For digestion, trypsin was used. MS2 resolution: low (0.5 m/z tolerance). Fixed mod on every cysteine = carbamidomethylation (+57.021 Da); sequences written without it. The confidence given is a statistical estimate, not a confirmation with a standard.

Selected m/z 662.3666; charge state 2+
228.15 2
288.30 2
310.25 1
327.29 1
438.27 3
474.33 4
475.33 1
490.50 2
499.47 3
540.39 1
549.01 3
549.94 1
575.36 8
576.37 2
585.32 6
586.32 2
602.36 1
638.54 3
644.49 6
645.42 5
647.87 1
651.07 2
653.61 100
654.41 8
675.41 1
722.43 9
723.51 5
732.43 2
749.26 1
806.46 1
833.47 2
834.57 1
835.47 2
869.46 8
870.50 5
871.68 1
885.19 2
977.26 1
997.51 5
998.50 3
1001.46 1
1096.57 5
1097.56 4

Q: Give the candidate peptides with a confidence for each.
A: QVVQFFTWLR [0.99]

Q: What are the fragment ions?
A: 438.27 b4-NH3, 474.33 y3, 475.33 y3 iso1, 499.47 y7^2+, 549.01 y8^2+, 575.36 y4, 576.37 y4 iso1, 585.32 b5-NH3, 586.32 b5-NH3 iso1, 602.36 b5, 653.61 p-H2O^2+, 722.43 y5, 723.51 y5 iso1, 869.46 y6, 870.50 y6 iso1, 997.51 y7, 998.50 y7 iso1, 1096.57 y8, 1097.56 y8 iso1